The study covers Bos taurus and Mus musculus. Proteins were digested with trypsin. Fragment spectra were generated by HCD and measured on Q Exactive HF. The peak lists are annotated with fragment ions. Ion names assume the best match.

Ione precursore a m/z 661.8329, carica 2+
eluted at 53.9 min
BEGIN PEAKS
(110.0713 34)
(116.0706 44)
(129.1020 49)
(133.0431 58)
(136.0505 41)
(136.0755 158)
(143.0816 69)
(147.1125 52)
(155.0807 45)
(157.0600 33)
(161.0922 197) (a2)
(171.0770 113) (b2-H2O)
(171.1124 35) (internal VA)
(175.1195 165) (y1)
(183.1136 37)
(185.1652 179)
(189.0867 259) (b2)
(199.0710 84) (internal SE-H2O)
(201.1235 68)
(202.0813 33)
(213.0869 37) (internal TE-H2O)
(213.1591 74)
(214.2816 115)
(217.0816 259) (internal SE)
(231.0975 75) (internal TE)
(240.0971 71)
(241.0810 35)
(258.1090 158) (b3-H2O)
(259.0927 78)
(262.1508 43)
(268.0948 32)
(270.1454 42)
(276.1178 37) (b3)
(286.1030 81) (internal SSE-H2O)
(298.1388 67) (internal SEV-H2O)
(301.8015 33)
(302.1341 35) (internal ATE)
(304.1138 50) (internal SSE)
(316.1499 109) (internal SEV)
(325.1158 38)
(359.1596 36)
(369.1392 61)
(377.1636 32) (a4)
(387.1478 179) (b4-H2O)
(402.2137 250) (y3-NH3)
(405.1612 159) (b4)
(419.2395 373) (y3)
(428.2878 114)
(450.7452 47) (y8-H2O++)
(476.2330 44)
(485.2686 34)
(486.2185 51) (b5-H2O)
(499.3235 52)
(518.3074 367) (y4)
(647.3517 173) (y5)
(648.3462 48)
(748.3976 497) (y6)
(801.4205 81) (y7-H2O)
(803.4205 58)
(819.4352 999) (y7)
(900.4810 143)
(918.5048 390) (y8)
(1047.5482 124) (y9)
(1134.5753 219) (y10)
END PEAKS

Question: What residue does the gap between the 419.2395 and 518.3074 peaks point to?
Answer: The difference is 99.0679, which corresponds to valine (V), residue mass 99.0684.

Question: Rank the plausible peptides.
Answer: TSSEVATEVPFR
How sure: very strong
Also possible: none close

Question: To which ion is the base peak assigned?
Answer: m/z 819.4352, ion y7, the last 7 residues (ATEVPFR), charge 1+.